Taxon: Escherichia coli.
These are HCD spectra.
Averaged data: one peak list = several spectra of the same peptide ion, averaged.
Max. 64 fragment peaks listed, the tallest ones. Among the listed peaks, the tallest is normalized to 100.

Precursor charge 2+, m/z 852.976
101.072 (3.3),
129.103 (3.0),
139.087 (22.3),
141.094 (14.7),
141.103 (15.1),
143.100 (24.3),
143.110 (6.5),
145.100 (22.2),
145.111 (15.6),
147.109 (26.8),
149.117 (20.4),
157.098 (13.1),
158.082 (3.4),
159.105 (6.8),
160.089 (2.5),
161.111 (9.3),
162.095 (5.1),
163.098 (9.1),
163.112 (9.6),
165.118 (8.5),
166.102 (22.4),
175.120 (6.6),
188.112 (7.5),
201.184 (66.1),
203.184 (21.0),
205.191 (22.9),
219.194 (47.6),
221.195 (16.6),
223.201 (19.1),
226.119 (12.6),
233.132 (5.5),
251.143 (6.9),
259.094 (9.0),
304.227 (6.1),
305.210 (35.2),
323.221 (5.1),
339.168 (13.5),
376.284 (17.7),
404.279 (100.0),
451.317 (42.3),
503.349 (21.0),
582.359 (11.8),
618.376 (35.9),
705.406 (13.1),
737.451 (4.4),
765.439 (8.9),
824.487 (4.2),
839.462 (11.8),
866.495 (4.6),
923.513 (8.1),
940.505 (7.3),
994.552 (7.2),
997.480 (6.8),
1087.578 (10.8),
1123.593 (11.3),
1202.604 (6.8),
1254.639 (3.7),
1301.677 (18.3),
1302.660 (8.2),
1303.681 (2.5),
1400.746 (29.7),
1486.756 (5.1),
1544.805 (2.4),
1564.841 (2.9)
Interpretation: [iTRAQ8plex]-VVDFTGAEMK[iTRAQ8plex]
Conf.: 99%
PTMs: an iTRAQ 8-plex tag on the N-terminus and an iTRAQ 8-plex tag on K10; Elemental formula: C62[13C]14H125N17[15N]2O22S; Monoisotopic mass: 1703.9378 Da; Share of listed intensity explained: 39%; Species: Escherichia coli; Order not fixed by the main ion series: none
Marked peaks: intact tag 305.210; a1 376.284; b1 404.279; y1 451.317; b2 503.349; y2 582.359; b3 618.376; a4 737.451; b4 765.439; y5 839.462; b5 866.495; b6 923.513; y6 940.505; b7 994.552; y7 1087.578; b8 1123.593; y8 1202.604; b9 1254.639; y9 1301.677; y9 13C 1302.660; y9 13C2 1303.681